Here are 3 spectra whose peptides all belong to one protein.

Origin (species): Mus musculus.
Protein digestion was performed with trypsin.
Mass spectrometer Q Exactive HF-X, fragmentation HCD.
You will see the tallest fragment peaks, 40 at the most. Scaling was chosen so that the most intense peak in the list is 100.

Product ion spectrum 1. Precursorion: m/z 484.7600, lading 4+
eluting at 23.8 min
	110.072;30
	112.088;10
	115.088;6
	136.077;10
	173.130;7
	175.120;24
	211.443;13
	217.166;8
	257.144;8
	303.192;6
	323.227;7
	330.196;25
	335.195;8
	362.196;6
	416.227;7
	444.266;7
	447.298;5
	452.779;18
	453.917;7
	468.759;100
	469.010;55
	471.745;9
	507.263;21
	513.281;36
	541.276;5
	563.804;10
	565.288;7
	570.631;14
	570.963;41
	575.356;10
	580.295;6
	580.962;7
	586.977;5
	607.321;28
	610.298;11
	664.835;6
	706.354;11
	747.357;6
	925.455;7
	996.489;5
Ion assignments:
175.120	y(1) +R
416.227	y(4) +GPS
513.281	y(5) +P
257.144	y(5)++
335.195	y(6)++ +R
471.745	y(9)++ +GSE
507.263	y(10)++ +A
563.804	y(11)++ +I
607.321	y(12)++ +S
664.835	y(13)++ +D
362.196	b(3)++ +(tmtpro)-RM(ox)D
925.455	y(9)-NH3
996.489	y(10)-NH3
706.354	b(3)-NH3
468.759	precursor-CH4SO++++
112.088	immonium R-NH3
469.010	precursor-CH4SO++++ 13C
Putative IDs:
1) (tmtpro)-RM(ox)DSIAGSERPGPSR: secure, 99%

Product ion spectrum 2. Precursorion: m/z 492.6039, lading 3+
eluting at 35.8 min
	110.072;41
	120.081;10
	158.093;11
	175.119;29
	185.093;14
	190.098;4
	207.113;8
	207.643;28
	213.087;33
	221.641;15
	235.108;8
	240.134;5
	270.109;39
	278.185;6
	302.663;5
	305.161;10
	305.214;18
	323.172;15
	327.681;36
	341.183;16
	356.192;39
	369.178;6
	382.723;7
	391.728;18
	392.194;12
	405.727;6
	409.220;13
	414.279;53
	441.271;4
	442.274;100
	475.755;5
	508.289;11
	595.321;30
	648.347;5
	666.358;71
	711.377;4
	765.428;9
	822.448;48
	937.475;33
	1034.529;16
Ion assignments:
175.119	y(1) +R
409.220	y(3) +SF
508.289	y(4) +V
595.321	y(5) +S
666.358	y(6) +A
765.428	y(7) +V
822.448	y(8) +G
937.475	y(9) +D
1034.529	y(10) +P
442.274	b(1) +(tmtpro)-H
221.641	b(1)++
327.681	b(3)++ +PD
711.377	b(4) +G
356.192	b(4)++
405.727	b(5)++ +V
158.093	y(1)-NH3
305.161	y(2)-NH3
392.194	y(3)-NH3
648.347	y(6)-H2O
475.755	b(7)-H2O++
414.279	a(1)
185.093	int PD-CO
207.113	int SF-CO
213.087	int PD
235.108	int SF
270.109	int PDG
369.178	int PDGV
110.072	immonium H
120.081	immonium F
305.214	intact tag
Putative IDs:
1) (tmtpro)-HPDGVASVSFR: secure, 99%

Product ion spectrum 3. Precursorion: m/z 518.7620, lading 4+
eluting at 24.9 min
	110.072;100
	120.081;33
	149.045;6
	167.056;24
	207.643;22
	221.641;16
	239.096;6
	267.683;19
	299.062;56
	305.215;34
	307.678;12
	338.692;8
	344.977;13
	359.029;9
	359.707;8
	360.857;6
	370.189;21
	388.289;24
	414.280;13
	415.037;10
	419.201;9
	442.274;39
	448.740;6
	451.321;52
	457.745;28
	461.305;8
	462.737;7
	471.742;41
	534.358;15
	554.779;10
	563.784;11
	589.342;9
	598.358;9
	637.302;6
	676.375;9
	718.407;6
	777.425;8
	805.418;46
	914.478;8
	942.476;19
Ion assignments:
451.321	y(1) +K(tmtpro)
598.358	y(2) +M(ox)
442.274	b(1) +(tmtpro)-H
221.641	b(1)++
589.342	b(2) +F
676.375	b(3) +S
338.692	b(3)++
805.418	b(4) +E
942.476	b(5) +H
471.742	b(5)++
563.784	b(7)++ +PS
637.302	b(8)++ +M(ox)
534.358	y(2)-CH4SO
462.737	b(5)-H2O++
554.779	b(7)-H2O++
414.280	a(1)
777.425	a(4)
914.478	a(5)
110.072	immonium H
120.081	immonium F
305.215	intact tag
Putative IDs:
1) (tmtpro)-HFSEHPSM(ox)SNM(ox)K(tmtpro): secure, 99%

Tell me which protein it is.
17S U2 SnRNP complex component HTATSF1 (Htatsf1, Q8BGC0).

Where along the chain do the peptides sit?
HPDGVASVSFR (311-321), RMDSIAGSERPGPSR (385-399), HFSEHPSMSNMK (402-413).

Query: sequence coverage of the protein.
5% of the protein: 38 of 757 residues.